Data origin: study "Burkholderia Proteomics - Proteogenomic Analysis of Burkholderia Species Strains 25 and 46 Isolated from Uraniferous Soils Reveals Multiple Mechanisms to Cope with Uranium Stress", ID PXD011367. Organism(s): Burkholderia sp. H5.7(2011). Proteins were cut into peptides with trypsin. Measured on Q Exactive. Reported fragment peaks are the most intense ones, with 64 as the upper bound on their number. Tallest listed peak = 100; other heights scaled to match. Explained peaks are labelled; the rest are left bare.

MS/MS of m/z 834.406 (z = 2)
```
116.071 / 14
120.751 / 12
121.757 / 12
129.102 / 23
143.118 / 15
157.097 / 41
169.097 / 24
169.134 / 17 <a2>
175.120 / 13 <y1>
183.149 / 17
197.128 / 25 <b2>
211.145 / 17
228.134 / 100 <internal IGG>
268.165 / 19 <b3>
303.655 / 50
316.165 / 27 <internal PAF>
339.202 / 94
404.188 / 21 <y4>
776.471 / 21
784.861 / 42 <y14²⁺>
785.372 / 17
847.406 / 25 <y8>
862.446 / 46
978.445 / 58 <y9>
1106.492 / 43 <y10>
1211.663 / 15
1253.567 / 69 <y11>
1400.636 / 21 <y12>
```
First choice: VPAFFQMGSWIGGDR
Posterior probability: 99%
Modified residues: none
Molecular formula: C77H110N20O20S
Cleavages seen: 9 of 14
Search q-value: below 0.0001